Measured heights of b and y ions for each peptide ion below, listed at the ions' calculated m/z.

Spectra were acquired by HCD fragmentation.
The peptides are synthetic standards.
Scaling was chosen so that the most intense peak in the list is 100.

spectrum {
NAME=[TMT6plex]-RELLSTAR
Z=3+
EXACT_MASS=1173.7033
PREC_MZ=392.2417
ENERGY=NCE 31
peak_mz	Relative intensity (%)	label
174.106	1	y3^2
175.119	69	y1
193.639	31	b1^2
217.622	4	y4^2
246.156	14	y2
258.161	42	b2^2
274.164	2	y5^2
314.703	16	b3^2
347.204	25	y3
371.245	12	b4^2
414.761	18	b5^2
434.236	100	y4
465.285	33	b6^2
500.803	21	b7^2
515.314	2	b2
547.320	29	y5
628.398	2	b3
660.404	15	y6
741.482	1	b4
789.446	7	y7
828.514	2	b5
929.562	2	b6
}

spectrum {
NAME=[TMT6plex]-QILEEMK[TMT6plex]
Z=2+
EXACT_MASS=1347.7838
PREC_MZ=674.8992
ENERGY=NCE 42
peak_mz	Relative intensity (%)	label
358.229	100	b1
376.276	31	y1
471.313	40	b2
507.316	23	y2
584.397	19	b3
636.359	15	y3
713.440	17	b4
765.401	11	y4
842.482	13	b5
878.485	12	y5
973.523	3	b6
991.570	8	y6
}

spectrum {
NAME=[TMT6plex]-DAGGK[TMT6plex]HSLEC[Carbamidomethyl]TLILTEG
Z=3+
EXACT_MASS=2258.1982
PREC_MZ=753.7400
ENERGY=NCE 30
peak_mz	Relative intensity (%)	label
205.082	9	y2
306.130	17	y3
345.197	11	b1
419.214	5	y4
444.271	1	b5^2
512.801	9	b6^2
530.277	1	b4
532.298	1	y5
556.317	6	b7^2
612.859	10	b8^2
677.380	21	b9^2
757.395	14	b10^2
807.919	41	b11^2
864.461	100	b12^2
865.471	19	y13^2
921.003	58	b13^2
977.545	16	b14^2
1028.069	2	b15^2
}

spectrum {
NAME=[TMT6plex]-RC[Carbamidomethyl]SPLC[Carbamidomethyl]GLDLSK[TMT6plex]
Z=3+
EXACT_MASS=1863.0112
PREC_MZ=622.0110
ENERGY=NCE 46
peak_mz	Relative intensity (%)	label
193.639	11	b1^2
273.655	10	b2^2
317.171	18	b3^2
365.697	17	b4^2
376.276	78	y1
386.271	19	b1
422.239	12	b5^2
463.308	100	y2
502.254	18	b6^2
530.765	14	b7^2
576.392	53	y3
587.307	8	b8^2
633.334	8	b3
644.821	24	b9^2
691.419	37	y4
730.387	6	b4
804.503	5	y5
843.471	9	b5
861.524	10	y6
1003.501	7	b6
1021.555	7	y7
1060.523	10	b7
1288.634	11	b9
}

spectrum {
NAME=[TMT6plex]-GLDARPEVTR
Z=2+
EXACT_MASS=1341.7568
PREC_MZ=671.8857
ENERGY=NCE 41
peak_mz	Relative intensity (%)	label
175.119	100	y1
276.167	5	y2
287.192	15	b1
301.169	3	y5^2
371.724	7	b5^2
375.235	21	y3
400.276	12	b2
414.738	38	y7^2
484.772	12	b7^2
515.303	84	b3
584.830	5	b9^2
586.340	12	b4
601.330	28	y5
742.441	7	b5
828.469	18	y7
968.536	4	b7
}

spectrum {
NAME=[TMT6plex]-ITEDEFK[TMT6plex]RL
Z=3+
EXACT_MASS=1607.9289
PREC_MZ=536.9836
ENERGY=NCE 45
peak_mz	Relative intensity (%)	label
132.102	23	y1
288.203	27	y2
343.254	89	b1
396.768	21	y4^2
444.302	42	b2
461.290	68	y5^2
518.803	16	y6^2
573.345	38	b3
633.848	25	y8^2
661.374	17	b7^2
688.371	100	b4
792.529	7	y4
817.414	32	b5
964.482	11	b6
}

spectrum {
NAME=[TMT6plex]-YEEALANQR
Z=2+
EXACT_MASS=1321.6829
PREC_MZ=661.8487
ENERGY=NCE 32
peak_mz	Relative intensity (%)	label
175.119	41	y1
303.178	14	y2
393.234	30	b1
417.220	8	y3
488.258	15	y4
522.276	37	b2
601.342	11	y5
651.319	62	b3
672.379	57	y6
722.356	99	b4
801.421	49	y7
835.440	100	b5
906.477	80	b6
930.464	66	y8
1020.520	47	b7
1148.578	42	b8
}

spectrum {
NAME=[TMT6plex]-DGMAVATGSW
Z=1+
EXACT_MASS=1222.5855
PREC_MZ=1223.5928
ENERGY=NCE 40
peak_mz	Relative intensity (%)	label
205.097	4	y1
292.129	3	y2
345.197	26	b1
402.219	39	b2
533.259	91	b3
604.296	100	b4
703.365	34	b5
774.402	13	b6
875.449	2	b7
932.471	1	b8
}

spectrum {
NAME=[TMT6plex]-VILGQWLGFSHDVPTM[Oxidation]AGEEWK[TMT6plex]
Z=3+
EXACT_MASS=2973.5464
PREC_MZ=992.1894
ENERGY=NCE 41
peak_mz	Relative intensity (%)	label
329.239	55	b1
376.276	54	y1
442.323	54	b2
555.407	40	b3
562.355	44	y2
612.428	27	b4
691.398	29	y3
734.419	2	b11^2
740.487	100	b5
791.933	36	b12^2
820.440	9	y4
877.462	21	y5
926.566	52	b6
948.499	19	y6
1039.650	21	b7
1096.672	26	b8
1243.740	8	b9
1293.635	3	y9
1330.772	8	b10
}

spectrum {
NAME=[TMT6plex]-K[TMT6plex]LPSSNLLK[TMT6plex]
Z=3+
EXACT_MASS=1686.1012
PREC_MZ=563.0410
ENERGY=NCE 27
peak_mz	Relative intensity (%)	label
294.218	19	b1^2
350.760	82	b2^2
376.276	43	y1
442.802	22	b4^2
486.318	21	b5^2
489.360	58	y2
494.305	16	y7^2
543.340	55	b6^2
550.847	8	y8^2
587.428	8	b1
599.882	100	b7^2
602.444	22	y3
656.424	40	b8^2
700.512	16	b2
716.487	12	y4
987.604	23	y7
}

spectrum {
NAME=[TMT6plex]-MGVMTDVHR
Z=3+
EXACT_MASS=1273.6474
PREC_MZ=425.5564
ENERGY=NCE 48
peak_mz	Relative intensity (%)	label
156.593	5	y2^2
175.119	52	y1
312.178	15	y2
361.211	46	b1
411.246	22	y3
418.232	100	b2
517.301	21	b3
526.273	7	y4
627.321	3	y5
648.341	1	b4
}

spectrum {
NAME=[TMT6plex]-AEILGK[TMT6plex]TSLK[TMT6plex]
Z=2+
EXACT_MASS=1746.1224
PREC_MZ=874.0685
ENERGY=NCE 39
peak_mz	Relative intensity (%)	label
301.207	29	b1
376.276	42	y1
430.250	100	b2
489.360	10	y2
535.852	2	b6^2
543.334	42	b3
546.363	4	y6^2
576.392	17	y3
586.376	3	b7^2
602.905	3	y7^2
629.892	2	b8^2
656.418	24	b4
659.447	5	y8^2
677.440	17	y4
713.440	12	b5
1034.697	4	y5
1070.697	13	b6
1091.719	17	y6
1171.745	7	b7
1204.803	9	y7
1258.777	3	b8
1446.930	3	y9
}

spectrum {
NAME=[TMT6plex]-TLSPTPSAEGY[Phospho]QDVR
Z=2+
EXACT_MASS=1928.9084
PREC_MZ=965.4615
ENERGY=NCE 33
peak_mz	Relative intensity (%)	label
175.119	22	y1
274.187	100	y2
331.218	29	b1
389.214	4	y3
444.302	39	b2
517.273	2	y4
531.334	61	b3
601.248	4	y10^2
628.387	1	b4
700.298	1	y12^2
729.434	29	b5
743.814	1	y13^2
817.324	14	y6
913.519	4	b7
946.367	2	y7
984.556	6	b8
1017.404	3	y8
1104.436	2	y9
1113.599	9	b9
1170.620	2	b10
1201.489	19	y10
1302.536	5	y11
1399.589	24	y12
1413.650	2	b11
1486.621	11	y13
1541.709	2	b12
1599.705	5	y14
1656.736	17	b13
1755.804	3	b14
}

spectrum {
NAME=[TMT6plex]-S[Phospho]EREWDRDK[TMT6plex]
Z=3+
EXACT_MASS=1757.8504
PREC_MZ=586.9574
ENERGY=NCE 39
peak_mz	Relative intensity (%)	label
324.206	82	y3^2
376.276	100	y1
381.719	7	y4^2
397.169	5	b1
474.759	40	y5^2
491.303	30	y2
539.280	22	y6^2
617.331	16	y7^2
647.404	24	y3
}